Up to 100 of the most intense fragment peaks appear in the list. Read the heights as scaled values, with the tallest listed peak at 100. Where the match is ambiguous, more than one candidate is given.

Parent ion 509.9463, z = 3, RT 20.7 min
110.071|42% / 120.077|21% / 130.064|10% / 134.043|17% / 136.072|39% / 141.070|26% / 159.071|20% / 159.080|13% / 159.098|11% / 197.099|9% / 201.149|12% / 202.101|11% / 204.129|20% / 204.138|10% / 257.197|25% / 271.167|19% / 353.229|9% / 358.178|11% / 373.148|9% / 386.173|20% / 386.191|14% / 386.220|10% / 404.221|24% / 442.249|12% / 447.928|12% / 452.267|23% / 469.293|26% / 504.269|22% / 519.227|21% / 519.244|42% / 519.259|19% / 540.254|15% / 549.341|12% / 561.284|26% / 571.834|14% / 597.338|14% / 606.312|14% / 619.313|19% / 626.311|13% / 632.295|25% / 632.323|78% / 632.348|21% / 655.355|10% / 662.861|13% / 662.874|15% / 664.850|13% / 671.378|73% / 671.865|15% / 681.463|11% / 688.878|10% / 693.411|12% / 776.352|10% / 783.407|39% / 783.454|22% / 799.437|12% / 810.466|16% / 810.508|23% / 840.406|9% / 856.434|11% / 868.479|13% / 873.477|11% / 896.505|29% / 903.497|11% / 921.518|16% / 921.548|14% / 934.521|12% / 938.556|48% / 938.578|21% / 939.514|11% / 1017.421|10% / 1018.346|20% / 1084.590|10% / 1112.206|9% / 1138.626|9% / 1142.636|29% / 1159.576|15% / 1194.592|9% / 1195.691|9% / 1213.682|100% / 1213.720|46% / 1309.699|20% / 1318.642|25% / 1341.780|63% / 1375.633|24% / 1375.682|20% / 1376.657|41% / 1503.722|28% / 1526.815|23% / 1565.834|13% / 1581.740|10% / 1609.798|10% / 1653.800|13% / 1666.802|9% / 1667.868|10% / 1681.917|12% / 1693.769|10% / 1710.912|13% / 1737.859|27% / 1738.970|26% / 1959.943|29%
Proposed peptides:
1. GEQAIRQILDEAGK: 99%
Modified residues: none
Precursor mass error: +7.7 ppm
Share of listed intensity explained: 34%
Bonds covered: 9 of 13
From protein: Vinculin (VCL, P18206)
Residues: 295-308
Taxon: Homo sapiens
Peak annotations: y2+ 204.138 | y4+ 404.221 | y5+ 519.244 | y6+ 632.323 | y8+ 873.477 | y10+ 1142.636 | y10++ 571.834 | y11+ 1213.682 | y12+ 1341.780 | y12++ 671.378 | y12+++ 447.928 | b4+ 386.173 | b6+ 655.355 | b7+ 783.407 | b8+ 896.505 | b12++ 662.861 | y4-H2O+ 386.191 | y8-NH3+ 856.434 | y11-H2O+ 1195.691 | y12-NH3++ 662.874 | a2+ 159.080 | a4+ 358.178 | parent-NH3+++ 504.269 | QAIR internal 469.293

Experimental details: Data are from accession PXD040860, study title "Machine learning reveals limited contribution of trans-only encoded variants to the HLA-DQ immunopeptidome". Biological source: Homo sapiens. Sample conditions: run type: fraction series; strain: IHW09063; material: HLA-homozygous B lymphoblastoid cells; medium: RPMI with 15% fetal bovine serum and sodium pyruvate; extract: HLA-DQ-bound peptides (SPVL3 antibody affinity eluate); fraction: RP-HPLC fraction 22. Digestion: none; peptides measured without protease treatment. Instrument: TripleTOF 5600.